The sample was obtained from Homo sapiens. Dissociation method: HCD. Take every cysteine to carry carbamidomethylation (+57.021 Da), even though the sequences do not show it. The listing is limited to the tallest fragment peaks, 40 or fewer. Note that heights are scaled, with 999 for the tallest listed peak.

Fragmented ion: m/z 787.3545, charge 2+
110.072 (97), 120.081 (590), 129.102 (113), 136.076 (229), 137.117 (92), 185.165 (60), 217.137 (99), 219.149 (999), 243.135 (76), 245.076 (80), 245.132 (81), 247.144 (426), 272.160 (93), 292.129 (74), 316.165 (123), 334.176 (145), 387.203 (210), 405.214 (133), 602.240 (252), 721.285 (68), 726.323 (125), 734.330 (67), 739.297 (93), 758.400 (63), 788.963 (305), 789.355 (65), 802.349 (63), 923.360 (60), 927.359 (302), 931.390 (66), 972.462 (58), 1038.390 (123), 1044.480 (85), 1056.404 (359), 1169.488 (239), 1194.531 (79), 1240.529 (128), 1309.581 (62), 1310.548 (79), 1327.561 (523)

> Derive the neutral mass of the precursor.
1572.694 Da, found by subtracting 1.00728 from the m/z and multiplying the difference by 2.

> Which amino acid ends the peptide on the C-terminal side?
Aspartate [D].

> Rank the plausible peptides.
FVSAIEGMHPNQED 99%

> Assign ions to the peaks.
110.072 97 immonium H
120.081 590 immonium F
129.102 113 ?
136.076 229 ?
137.117 92 ?
185.165 60 ?
217.137 99 ?
219.149 999 a2
243.135 76 int(IE)
245.076 80 y2-H2O
245.132 81 ?
247.144 426 b2
272.160 93 int(SAI)
292.129 74 ?
316.165 123 b3-H2O
334.176 145 b3
387.203 210 b4-H2O
405.214 133 b4
602.240 252 y5
721.285 68 y6-H2O
726.323 125 ?
734.330 67 ?
739.297 93 y6
758.400 63 ?
788.963 305 ?
789.355 65 ?
802.349 63 ?
923.360 60 ?
927.359 302 y8
931.390 66 ?
972.462 58 b9
1038.390 123 y9-H2O
1044.480 85 ?
1056.404 359 y9
1169.488 239 y10
1194.531 79 ?
1240.529 128 y11
1309.581 62 ?
1310.548 79 ?
1327.561 523 y12

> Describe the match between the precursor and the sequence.
Calculated m/z 787.3512 implies an error of +4.2 ppm.

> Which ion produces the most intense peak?
The peak at m/z 219.149 comes from a2, that is, the first 2 residues (FV), charge 1+, minus CO.